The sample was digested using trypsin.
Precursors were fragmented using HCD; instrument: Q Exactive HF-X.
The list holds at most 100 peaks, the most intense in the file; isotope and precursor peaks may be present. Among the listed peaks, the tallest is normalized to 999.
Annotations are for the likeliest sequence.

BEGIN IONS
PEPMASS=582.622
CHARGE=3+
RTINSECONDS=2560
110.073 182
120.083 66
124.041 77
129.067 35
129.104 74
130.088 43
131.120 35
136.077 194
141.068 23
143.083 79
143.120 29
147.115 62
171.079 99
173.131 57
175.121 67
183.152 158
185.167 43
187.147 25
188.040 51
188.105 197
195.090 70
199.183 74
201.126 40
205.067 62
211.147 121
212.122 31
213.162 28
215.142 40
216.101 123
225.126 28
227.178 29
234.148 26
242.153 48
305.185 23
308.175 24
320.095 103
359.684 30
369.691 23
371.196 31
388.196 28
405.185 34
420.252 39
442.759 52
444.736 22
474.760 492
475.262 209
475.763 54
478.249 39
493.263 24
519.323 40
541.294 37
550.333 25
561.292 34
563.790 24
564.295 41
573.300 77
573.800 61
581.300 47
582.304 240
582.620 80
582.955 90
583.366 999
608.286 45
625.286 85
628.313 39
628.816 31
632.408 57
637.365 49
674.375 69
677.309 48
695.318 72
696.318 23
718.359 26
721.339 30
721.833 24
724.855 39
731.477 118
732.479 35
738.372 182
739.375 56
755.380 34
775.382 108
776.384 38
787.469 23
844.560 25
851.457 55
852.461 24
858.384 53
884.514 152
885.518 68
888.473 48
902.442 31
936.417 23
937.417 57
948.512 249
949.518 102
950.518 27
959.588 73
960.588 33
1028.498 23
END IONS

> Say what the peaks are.
y1 +K: 147.115
y2 +S: 234.148
y3 +A: 305.185
y6 +HFE: 718.359
y6^2: 359.684
y7 +G: 775.382
y7^2: 388.196
y8 +L: 888.473
y8^2: 444.736
b2 +HG: 195.090
b3 +I: 308.175
b5 +NA: 493.263
b6 +D: 608.286
b7 +S: 695.318
b8 +Y: 858.384
b10 +LG: 1028.498
b13^2 +HFE: 721.339
y1-H2O: 129.104
y1-NH3: 130.088
b7-H2O: 677.309
precursor^3: 582.620
Imm-H: 110.073
Imm-F: 120.083
Imm-Y: 136.077
precursor^3 iso1: 582.955
b7 iso1: 696.318
y7 iso1: 776.384

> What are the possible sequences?
HGINADSYLGHFEASK (0.99)
Apparently also in the isolation window: GM[Oxidation]DIVIVTTAK [z=2] - b2 205.067, b3 320.095, y4 420.252, y5 519.323, y6 632.408, y7 731.477, y8 844.560, y9 959.588